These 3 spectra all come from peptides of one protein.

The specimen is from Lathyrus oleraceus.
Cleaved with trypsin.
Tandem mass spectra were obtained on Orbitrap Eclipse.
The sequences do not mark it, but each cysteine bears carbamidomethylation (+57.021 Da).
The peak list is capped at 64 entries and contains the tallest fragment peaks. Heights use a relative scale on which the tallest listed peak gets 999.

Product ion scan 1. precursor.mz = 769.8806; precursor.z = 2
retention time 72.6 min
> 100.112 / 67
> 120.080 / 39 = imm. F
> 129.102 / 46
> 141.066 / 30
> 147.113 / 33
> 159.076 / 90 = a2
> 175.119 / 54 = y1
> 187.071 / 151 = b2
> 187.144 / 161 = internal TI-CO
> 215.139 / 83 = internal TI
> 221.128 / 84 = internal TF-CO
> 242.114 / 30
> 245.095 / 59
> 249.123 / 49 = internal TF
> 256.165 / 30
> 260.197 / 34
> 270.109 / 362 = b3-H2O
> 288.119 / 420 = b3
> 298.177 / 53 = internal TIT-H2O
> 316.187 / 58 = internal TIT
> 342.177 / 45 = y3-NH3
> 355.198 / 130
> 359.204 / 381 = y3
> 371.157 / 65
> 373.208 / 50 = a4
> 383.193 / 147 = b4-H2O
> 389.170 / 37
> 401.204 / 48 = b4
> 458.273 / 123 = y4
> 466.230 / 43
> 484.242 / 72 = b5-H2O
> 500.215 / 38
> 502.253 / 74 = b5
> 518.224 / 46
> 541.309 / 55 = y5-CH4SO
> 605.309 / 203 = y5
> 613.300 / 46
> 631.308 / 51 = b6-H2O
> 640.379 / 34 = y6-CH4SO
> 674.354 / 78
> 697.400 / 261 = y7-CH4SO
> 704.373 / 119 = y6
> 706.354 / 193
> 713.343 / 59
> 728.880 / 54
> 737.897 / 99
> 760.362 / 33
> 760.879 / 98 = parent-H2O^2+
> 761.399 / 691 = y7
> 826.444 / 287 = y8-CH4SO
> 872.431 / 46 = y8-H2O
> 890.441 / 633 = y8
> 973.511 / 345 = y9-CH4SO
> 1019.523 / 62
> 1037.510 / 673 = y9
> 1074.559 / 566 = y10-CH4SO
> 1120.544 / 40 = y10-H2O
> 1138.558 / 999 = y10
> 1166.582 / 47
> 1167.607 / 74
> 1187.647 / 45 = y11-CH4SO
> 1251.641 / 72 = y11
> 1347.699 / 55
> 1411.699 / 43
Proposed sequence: GETITFEGVM[+15.9949]VPSR [0.99]

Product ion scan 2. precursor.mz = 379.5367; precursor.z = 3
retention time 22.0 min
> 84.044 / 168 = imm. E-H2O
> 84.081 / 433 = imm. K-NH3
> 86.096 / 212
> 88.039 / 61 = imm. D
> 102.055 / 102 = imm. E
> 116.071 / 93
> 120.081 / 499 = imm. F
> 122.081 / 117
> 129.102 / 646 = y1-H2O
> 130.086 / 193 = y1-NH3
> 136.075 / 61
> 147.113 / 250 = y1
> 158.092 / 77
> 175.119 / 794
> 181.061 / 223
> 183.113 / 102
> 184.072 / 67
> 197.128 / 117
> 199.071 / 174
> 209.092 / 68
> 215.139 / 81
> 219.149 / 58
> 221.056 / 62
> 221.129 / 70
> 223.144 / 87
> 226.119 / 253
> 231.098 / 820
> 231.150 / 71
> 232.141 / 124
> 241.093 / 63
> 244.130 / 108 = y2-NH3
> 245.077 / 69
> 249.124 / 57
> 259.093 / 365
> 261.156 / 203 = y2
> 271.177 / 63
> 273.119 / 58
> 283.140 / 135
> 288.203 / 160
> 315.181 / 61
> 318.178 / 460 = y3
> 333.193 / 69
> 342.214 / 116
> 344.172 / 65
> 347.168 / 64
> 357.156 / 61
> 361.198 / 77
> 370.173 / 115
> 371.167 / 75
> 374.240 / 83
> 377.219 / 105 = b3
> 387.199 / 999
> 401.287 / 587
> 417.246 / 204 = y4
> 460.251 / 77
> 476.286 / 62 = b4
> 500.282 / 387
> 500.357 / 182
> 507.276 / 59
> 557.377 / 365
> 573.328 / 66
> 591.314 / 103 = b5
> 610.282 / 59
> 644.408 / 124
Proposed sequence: KTFVDEVGNK [0.99]

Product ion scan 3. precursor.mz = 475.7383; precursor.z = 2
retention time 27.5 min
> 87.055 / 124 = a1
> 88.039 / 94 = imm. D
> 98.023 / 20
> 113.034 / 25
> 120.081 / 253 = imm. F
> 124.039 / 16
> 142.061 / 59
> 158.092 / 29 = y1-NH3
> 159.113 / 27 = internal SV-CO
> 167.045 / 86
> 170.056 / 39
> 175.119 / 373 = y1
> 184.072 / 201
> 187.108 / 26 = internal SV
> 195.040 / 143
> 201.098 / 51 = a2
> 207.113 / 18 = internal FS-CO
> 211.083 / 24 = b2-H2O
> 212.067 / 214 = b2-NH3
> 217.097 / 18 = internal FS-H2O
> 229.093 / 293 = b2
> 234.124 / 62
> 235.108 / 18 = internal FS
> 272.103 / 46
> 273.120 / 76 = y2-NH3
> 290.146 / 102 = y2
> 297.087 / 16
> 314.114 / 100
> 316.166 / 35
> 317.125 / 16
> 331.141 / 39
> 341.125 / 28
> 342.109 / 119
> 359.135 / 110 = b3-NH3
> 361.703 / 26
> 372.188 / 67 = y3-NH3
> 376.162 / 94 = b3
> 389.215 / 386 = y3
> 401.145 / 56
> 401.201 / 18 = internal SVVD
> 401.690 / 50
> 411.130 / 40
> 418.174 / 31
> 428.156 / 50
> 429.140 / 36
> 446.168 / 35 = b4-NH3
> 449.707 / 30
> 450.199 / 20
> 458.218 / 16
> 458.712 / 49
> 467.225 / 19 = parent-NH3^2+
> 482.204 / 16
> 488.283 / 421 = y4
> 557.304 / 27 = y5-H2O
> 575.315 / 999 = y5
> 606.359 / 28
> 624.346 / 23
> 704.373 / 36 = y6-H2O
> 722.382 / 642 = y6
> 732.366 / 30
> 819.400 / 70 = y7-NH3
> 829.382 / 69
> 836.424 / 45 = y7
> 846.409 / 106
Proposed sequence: NNFSVVDR [0.99]

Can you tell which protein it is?
Protein COFACTOR ASSEMBLY OF COMPLEX C SUBUNIT B ccb1 (KIW84_033119, A0A9D4Y0G2, Pisum sativum).

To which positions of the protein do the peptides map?
KTFVDEVGNK (108-117), NNFSVVDR (133-140), GETITFEGVMVPSR (141-154).

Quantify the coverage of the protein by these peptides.
The sequence coverage is 32 of 257 residues, equal to 12%.